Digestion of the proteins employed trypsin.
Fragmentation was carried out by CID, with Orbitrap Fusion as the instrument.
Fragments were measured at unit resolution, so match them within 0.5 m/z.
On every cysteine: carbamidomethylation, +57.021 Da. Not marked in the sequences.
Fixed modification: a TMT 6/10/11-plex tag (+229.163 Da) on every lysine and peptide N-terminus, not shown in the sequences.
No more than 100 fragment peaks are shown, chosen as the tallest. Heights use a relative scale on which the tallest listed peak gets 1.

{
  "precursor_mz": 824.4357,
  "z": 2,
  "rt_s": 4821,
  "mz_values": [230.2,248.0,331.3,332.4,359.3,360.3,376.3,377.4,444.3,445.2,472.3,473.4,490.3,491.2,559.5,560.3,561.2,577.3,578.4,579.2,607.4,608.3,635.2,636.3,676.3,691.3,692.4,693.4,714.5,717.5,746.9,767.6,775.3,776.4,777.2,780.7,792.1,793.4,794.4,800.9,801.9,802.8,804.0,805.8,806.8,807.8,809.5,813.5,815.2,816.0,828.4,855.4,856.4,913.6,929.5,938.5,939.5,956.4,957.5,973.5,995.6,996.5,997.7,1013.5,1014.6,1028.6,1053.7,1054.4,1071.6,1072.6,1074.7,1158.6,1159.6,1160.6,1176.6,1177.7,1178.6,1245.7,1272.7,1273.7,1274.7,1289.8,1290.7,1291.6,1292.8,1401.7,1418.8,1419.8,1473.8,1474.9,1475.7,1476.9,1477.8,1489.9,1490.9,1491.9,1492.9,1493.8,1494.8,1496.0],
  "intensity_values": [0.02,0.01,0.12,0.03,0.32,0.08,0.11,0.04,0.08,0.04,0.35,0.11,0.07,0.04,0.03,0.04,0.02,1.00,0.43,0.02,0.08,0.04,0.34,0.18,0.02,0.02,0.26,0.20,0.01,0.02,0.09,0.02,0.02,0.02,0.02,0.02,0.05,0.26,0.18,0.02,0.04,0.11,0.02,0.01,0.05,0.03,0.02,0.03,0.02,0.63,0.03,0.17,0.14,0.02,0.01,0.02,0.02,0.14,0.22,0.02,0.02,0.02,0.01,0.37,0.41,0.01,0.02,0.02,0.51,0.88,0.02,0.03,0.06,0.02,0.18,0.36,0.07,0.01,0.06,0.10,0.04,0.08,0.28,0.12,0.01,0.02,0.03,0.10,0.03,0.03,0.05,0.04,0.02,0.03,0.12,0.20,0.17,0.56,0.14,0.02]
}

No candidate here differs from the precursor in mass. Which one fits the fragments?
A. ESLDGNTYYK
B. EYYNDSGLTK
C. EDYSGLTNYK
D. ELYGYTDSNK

The answer is D. Matches among the b and y ions: 5 for A, 4 for B, 5 for C and 16 for D.

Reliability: 0.99
Annotation:
  376.3 y1
  490.3 y2
  577.3 y3
  793.4 y5
  1013.5 y7
  1176.6 y8
  1289.8 y9
  359.3 b1
  472.3 b2
  635.2 b3
  855.4 b5
  1071.6 b7
  560.3 y3-NH3
  996.5 y7-NH3
  1159.6 y8-NH3
  1054.4 b7-NH3
  331.3 a1
  444.3 a2
  607.4 a3
  692.4 y4 or b4
  956.4 y6 or b6
  360.3 b1 M+1
  377.4 y1 M+1
  473.4 b2 M+1
  561.2 y3-NH3 M+1
  578.4 y3 M+1
  636.3 b3 M+1
  794.4 y5 M+1
  1160.6 y8-NH3 M+1